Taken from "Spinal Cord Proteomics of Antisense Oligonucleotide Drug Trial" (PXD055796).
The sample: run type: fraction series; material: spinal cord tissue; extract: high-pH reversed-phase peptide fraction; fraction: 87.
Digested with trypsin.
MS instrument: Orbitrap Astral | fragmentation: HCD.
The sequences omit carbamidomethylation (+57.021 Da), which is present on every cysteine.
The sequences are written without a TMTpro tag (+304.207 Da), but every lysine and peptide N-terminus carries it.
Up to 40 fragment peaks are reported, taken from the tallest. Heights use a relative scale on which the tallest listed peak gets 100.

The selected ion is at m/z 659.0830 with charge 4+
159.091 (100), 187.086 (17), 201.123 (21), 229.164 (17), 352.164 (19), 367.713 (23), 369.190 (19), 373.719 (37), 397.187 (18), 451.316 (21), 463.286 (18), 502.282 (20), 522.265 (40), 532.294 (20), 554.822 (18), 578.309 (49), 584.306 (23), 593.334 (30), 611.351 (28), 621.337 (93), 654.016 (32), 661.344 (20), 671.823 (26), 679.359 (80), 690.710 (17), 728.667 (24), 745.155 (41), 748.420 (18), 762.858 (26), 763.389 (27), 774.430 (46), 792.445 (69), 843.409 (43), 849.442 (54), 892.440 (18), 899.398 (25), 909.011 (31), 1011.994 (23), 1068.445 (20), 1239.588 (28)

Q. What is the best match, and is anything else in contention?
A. GCVLDVCMGGGDRDILCK [0.99]

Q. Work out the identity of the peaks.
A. 451.316 -> y1, 522.265 -> b2, 554.822 -> y6^2, 593.334 -> a3, 611.351 -> y2, 621.337 -> b3, 763.389 -> y11^2, 843.409 -> y12^2, 849.442 -> b5, 1011.994 -> b16^2, 1239.588 -> b8

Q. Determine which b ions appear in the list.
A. b2, b3, b5, b8 and b16.